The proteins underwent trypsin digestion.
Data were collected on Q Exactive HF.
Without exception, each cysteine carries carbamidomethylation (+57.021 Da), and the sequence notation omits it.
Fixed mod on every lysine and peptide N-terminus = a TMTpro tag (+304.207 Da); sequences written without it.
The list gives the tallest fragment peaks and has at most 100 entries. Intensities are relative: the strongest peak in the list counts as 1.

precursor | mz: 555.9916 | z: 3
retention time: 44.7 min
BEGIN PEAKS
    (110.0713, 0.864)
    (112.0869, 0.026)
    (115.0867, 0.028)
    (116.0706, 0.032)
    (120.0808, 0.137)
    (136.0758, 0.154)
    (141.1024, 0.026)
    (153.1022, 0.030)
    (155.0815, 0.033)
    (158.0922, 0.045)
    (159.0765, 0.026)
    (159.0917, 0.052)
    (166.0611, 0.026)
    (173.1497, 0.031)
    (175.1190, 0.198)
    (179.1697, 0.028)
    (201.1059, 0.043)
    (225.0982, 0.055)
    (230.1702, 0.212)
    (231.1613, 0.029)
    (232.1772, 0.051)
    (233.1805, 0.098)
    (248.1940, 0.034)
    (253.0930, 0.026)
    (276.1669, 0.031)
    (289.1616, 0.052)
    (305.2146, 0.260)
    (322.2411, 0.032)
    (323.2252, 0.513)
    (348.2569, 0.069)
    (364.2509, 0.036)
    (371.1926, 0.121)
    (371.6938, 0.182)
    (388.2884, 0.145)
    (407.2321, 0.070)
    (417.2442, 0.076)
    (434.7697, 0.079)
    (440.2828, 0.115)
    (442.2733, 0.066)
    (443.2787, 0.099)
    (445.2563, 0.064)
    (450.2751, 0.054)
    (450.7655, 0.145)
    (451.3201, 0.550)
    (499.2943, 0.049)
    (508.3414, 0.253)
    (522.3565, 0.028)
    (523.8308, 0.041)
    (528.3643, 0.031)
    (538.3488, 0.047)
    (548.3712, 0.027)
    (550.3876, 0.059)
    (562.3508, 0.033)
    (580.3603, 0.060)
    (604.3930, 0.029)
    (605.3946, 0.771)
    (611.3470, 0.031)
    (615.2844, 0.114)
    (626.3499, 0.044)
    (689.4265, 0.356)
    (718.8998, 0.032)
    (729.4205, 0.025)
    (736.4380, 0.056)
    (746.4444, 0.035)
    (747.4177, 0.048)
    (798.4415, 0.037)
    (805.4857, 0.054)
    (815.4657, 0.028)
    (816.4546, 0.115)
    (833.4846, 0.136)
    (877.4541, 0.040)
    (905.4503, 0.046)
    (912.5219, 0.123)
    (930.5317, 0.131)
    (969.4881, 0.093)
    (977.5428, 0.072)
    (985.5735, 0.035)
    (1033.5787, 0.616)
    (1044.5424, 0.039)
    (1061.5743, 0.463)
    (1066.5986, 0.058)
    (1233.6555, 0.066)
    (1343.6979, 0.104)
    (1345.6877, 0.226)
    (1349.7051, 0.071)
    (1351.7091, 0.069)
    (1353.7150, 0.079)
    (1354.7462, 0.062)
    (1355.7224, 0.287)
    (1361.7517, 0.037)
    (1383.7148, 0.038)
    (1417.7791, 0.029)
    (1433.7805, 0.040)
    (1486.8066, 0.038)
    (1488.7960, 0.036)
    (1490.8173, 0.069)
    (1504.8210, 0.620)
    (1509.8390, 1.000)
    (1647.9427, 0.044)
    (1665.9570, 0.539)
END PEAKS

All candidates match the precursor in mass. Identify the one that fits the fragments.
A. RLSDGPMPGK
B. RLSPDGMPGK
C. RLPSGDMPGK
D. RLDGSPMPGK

D fits best. Count the b and y ions that match: 9 for A, 7 for B, 7 for C and 12 for D.

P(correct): 0.99
Peak identities: 112.0869 (immonium R-NH3); 231.1613 (b1++); 305.2146 (intact tag); 417.2442 (b5++); 451.3201 (y1); 508.3414 (y2); 605.3946 (y3); 689.4265 (b3); 729.4205 (b4-NH3); 736.4380 (y4); 746.4444 (b4); 805.4857 (a5); 815.4657 (b5-H2O); 816.4546 (b5-NH3); 833.4846 (b5); 912.5219 (b6-H2O); 930.5317 (b6); 977.5428 (y7); 1033.5787 (a7); 1044.5424 (b7-NH3); 1061.5743 (b7); 1665.9570 (precursor)